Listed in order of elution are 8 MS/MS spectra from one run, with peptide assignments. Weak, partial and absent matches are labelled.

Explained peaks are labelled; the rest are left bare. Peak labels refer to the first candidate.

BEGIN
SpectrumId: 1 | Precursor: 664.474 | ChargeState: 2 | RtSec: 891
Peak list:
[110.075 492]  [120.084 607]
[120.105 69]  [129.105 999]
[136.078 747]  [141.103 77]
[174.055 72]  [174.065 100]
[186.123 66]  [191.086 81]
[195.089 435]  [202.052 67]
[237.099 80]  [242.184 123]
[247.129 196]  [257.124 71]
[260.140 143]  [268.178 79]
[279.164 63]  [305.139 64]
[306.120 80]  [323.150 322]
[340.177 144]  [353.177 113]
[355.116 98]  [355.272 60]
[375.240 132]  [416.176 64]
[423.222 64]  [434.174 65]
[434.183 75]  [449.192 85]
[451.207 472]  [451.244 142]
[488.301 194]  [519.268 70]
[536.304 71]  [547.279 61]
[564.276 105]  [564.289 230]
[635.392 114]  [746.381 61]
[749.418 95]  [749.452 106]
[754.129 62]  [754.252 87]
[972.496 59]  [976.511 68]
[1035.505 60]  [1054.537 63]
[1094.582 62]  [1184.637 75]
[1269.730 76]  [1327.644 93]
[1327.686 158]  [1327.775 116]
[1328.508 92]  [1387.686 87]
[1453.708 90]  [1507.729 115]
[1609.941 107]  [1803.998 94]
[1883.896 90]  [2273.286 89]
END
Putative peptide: unidentified

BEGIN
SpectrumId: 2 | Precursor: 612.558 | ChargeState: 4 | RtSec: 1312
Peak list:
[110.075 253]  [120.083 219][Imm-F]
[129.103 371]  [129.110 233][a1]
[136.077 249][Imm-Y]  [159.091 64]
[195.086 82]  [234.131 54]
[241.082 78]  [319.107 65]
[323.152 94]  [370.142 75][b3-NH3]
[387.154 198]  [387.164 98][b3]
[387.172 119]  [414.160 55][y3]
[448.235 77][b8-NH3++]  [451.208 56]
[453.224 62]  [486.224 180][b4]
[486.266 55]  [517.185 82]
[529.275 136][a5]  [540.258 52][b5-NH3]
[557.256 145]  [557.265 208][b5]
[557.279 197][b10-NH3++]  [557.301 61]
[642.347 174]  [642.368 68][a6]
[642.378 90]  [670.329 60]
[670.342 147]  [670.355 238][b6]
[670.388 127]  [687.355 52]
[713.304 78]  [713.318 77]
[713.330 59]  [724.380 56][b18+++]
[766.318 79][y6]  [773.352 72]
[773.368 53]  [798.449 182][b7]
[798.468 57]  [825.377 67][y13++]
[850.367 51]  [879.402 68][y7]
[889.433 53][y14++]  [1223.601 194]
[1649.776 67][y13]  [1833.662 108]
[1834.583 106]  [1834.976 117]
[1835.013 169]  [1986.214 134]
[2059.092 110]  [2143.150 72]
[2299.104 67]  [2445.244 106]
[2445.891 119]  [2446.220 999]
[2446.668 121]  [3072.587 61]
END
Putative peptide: RDDVALKNFAKYFLHQSHEE
How sure: highly likely
Intensity explained: 33%
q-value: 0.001
Species: Homo sapiens

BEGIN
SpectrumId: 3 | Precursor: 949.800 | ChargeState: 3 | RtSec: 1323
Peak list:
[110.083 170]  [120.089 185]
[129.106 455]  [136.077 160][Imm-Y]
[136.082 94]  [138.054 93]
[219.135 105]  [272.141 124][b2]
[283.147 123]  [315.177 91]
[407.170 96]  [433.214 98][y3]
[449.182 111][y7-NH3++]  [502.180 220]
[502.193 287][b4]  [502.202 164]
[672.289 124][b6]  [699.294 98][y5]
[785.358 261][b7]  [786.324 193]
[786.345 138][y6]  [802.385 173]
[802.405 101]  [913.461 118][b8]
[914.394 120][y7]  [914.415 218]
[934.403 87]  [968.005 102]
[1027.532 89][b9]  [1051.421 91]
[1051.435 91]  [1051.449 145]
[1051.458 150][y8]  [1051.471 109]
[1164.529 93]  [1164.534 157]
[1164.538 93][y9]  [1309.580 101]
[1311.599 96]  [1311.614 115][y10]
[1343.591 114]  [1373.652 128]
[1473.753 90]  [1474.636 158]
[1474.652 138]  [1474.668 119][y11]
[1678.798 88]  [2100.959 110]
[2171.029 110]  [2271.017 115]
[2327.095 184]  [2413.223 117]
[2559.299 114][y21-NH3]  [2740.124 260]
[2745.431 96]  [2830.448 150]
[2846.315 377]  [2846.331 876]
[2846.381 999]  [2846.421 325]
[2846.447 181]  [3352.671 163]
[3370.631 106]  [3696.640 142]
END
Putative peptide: DRDDVALKNFAKYFLHQSHEERE
How sure: almost certain
Intensity explained: 21%
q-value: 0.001
Species: Homo sapiens

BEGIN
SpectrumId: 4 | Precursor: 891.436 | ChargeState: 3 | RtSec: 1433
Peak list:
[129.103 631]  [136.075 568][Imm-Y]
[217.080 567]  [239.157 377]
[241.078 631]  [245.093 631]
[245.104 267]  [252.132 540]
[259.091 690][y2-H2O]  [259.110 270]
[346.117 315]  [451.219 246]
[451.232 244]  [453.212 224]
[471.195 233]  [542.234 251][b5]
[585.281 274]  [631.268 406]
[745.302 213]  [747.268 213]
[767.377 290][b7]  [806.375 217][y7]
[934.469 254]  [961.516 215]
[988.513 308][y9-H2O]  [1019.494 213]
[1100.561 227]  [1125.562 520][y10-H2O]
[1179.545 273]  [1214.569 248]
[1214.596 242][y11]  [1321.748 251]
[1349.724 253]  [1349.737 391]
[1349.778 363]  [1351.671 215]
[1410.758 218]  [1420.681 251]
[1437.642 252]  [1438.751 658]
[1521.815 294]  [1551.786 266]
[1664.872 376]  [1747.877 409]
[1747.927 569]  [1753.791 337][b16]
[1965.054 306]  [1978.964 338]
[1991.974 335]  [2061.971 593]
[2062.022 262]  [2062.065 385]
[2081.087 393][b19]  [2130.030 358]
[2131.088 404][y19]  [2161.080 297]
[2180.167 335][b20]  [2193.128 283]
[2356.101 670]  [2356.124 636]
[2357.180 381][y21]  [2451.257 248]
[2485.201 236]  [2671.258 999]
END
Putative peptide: APM[+15.9949]PEPQAPGRYFAHSILTVSEEE
How sure: highly likely
Intensity explained: 21%
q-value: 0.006

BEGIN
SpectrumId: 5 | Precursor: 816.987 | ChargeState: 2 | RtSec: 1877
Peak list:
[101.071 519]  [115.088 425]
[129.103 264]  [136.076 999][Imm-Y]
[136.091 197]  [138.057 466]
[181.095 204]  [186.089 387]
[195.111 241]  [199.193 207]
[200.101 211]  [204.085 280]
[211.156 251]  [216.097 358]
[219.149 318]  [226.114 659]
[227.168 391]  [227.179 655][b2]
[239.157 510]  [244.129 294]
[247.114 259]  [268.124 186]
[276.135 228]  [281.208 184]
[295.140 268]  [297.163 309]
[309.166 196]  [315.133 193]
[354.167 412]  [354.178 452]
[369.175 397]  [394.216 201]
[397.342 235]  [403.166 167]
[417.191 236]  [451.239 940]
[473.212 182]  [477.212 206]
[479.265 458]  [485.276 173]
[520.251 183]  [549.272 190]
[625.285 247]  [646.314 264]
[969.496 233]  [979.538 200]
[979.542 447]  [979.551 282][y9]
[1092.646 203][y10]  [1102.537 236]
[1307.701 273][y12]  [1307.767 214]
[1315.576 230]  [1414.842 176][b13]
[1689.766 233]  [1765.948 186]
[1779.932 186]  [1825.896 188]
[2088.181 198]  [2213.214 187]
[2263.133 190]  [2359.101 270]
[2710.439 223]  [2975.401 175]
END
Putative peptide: LLVNTLYTVRVAAVT
How sure: more likely than not

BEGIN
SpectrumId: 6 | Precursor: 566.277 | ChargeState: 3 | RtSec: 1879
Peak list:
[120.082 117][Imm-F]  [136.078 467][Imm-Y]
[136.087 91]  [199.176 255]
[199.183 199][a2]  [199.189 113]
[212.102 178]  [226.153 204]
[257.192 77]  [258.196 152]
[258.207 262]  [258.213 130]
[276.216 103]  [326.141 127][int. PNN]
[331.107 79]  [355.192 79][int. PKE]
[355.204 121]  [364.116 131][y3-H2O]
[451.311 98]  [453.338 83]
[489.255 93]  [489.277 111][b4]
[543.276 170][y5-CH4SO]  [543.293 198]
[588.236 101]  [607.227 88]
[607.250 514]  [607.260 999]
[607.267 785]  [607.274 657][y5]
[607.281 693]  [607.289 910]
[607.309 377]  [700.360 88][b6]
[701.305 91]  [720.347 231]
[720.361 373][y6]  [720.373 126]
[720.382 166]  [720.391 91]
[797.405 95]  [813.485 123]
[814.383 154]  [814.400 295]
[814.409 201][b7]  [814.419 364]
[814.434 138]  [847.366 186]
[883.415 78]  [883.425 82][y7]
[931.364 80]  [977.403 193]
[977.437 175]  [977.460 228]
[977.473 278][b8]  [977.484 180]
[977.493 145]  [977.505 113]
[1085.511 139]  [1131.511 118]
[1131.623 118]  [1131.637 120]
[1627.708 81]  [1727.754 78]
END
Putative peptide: LIFDPNNYLPKESM[+15.9949]
How sure: highly likely
Intensity explained: 23%
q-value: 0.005
Species: Homo sapiens

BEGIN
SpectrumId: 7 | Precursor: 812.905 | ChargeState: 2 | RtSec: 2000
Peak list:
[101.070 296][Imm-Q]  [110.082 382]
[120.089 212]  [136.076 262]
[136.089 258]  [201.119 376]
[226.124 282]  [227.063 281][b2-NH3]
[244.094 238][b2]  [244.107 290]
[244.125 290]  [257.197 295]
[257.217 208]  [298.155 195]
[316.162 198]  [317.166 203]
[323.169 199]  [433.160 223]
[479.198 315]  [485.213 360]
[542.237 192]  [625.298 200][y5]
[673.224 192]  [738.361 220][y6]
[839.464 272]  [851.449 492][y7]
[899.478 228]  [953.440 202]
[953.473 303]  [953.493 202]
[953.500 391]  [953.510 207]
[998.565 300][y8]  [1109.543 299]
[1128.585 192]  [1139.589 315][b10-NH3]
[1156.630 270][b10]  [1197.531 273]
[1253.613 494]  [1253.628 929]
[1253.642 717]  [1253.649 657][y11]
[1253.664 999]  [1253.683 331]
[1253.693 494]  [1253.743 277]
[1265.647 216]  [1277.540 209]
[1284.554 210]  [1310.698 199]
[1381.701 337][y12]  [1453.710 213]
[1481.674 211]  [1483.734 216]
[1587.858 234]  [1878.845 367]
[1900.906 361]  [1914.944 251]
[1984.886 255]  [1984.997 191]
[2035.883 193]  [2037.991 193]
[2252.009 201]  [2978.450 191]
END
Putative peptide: DQQPGTFLLRFSES
How sure: highly likely
Intensity explained: 19%
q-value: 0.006
Species: Homo sapiens

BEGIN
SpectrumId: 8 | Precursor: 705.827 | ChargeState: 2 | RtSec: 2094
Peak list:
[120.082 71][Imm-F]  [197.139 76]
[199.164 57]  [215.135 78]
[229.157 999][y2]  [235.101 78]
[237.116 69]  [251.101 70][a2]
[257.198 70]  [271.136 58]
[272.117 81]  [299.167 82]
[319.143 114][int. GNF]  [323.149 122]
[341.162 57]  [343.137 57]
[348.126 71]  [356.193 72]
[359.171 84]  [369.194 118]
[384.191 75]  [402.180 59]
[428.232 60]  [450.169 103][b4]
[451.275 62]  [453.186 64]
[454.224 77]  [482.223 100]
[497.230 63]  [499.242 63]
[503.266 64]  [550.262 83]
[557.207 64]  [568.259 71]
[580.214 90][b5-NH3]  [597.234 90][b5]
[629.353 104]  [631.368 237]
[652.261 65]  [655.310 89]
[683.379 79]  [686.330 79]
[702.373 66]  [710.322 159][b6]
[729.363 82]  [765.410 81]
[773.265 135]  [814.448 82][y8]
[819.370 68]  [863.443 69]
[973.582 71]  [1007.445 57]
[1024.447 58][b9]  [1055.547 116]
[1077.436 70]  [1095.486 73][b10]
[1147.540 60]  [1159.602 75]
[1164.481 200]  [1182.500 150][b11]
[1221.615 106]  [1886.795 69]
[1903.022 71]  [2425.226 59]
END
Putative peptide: DYGNFLANEASPL
How sure: highly likely
Intensity explained: 33%
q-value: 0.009
Species: Homo sapiens

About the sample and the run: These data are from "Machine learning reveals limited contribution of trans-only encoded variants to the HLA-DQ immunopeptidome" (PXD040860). The biological source of the sample is Homo sapiens. The sample: run type: fraction series; strain: IHW09072; material: HLA-homozygous B lymphoblastoid cells; medium: RPMI with 15% fetal bovine serum and sodium pyruvate; extract: HLA-DQ-bound peptides (SPVL3 antibody affinity eluate); fraction: RP-HPLC fraction 24. Take into account that no protease digestion was applied to these peptides. Instrument of acquisition: TripleTOF 5600.